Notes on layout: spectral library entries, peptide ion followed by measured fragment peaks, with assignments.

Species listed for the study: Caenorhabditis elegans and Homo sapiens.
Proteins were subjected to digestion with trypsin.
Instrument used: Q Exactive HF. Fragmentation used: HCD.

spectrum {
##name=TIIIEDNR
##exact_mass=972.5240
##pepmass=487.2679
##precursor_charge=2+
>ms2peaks
69.070 = 27; 70.061 = 16; 70.065 = 232; 72.076 = 18; 72.081 = 217; 74.060 = 58 <a1>; 84.044 = 64 <E-H2O immonium>; 84.081 = 216; 86.096 = 905 <L/I immonium>; 86.101 = 17
87.055 = 19 <N immonium>; 88.039 = 18 <D immonium>; 101.071 = 101; 102.055 = 42 <E immonium>; 110.071 = 180; 115.086 = 24; 120.080 = 66; 129.102 = 234; 130.065 = 19; 130.086 = 192
136.076 = 161; 141.102 = 18; 142.122 = 35; 143.117 = 55; 147.099 = 14; 147.112 = 246; 156.076 = 13; 159.077 = 15; 159.091 = 95; 159.113 = 23
166.061 = 18; 169.133 = 30; 170.060 = 13; 171.112 = 20; 171.149 = 35; 173.128 = 49; 175.119 = 87 <y1>; 183.112 = 77; 187.144 = 999 <a2>; 187.160 = 18
195.074 = 15; 197.128 = 22 <b2-H2O>; 199.145 = 13; 199.180 = 161 <II-CO internal>; 200.139 = 13; 201.123 = 121; 204.134 = 16; 211.108 = 23; 213.086 = 21; 215.139 = 309 <b2>
227.175 = 75 <II internal>; 228.133 = 36; 229.117 = 27; 230.079 = 16 <DN internal>; 230.114 = 15; 230.149 = 19; 233.128 = 28; 235.117 = 34; 237.124 = 13; 242.185 = 16
243.134 = 23 <IE internal>; 244.165 = 27; 253.092 = 18; 260.197 = 76; 261.122 = 19; 268.164 = 22; 269.105 = 37; 272.135 = 46 <y2-NH3>; 289.161 = 250 <y2>; 294.147 = 26
301.125 = 16; 301.187 = 47; 303.656 = 46; 328.221 = 20 <b3>; 345.138 = 14; 357.699 = 19; 366.174 = 14; 374.171 = 22; 404.186 = 30 <y3>; 416.260 = 20
446.295 = 16; 451.210 = 19; 457.207 = 17; 485.250 = 19; 494.259 = 23; 518.271 = 15; 529.227 = 14; 529.312 = 15; 533.231 = 108 <y4>; 546.283 = 22
558.256 = 19; 577.338 = 59; 588.306 = 23; 600.278 = 48; 646.315 = 165 <y5>; 648.332 = 14; 713.361 = 20; 714.388 = 35; 746.402 = 15; 759.399 = 194 <y6>
}
Match probability: 99%

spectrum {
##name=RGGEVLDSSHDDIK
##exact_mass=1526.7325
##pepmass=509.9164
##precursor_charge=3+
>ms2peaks
110.071 = 780 <H immonium>; 110.079 = 47; 115.087 = 28; 120.081 = 55; 122.150 = 23; 125.878 = 24; 128.068 = 27; 129.066 = 45; 129.102 = 814 <y1-H2O>; 130.086 = 554 <y1-NH3>
136.076 = 137; 143.118 = 28; 147.099 = 35; 147.113 = 999 <y1>; 157.109 = 36; 157.134 = 87; 173.128 = 125; 175.071 = 34 <SS internal>; 175.119 = 91; 185.092 = 109
185.128 = 37; 189.087 = 29; 197.102 = 38 <b2-NH3>; 201.123 = 82 <EV-CO internal>; 213.087 = 53; 217.082 = 45; 218.151 = 52; 219.113 = 69; 221.574 = 48; 222.132 = 28
225.098 = 70 <SH internal>; 229.118 = 59 <EV internal>; 236.123 = 25; 242.186 = 94 <y2-H2O>; 249.123 = 65; 253.093 = 131 <HD internal>; 258.142 = 28; 260.197 = 726 <y2>; 267.116 = 31; 271.152 = 33 <b3>
303.638 = 106; 312.131 = 37 <SSH internal>; 340.125 = 29 <SHD internal>; 345.212 = 58; 349.656 = 29; 350.108 = 75; 368.119 = 254 <HDD internal>; 372.198 = 64 <a4>; 375.225 = 37 <y3>; 383.164 = 38 <b4-NH3>
400.193 = 757 <b4>; 416.249 = 33; 427.155 = 58 <DSSH internal>; 431.236 = 41; 452.257 = 89; 455.151 = 131 <SHDD internal>; 471.265 = 218 <a5>; 488.259 = 32; 490.250 = 103 <y4>; 499.262 = 751 <b5>
524.179 = 30; 542.183 = 226; 544.984 = 27; 568.240 = 28; 577.269 = 49 <b11++>; 584.350 = 80 <a6>; 603.340 = 75; 612.344 = 121 <b6>; 626.772 = 38; 627.305 = 87 <y5>
634.776 = 84 <b12++>; 655.271 = 49; 657.207 = 161; 710.340 = 41 <b7-NH3>; 714.338 = 80 <y6>; 727.374 = 471 <b7>; 744.364 = 38; 757.397 = 44; 770.299 = 85; 796.386 = 43 <b8-H2O>
799.438 = 66; 801.378 = 109 <y7>; 806.451 = 103; 814.404 = 52 <b8>; 873.440 = 88 <a9>; 883.426 = 82 <b9-H2O>; 884.417 = 58 <b9-NH3>; 901.437 = 234 <b9>; 916.397 = 129 <y8>; 944.532 = 36
1029.466 = 27 <y9>
}
Match probability: 99%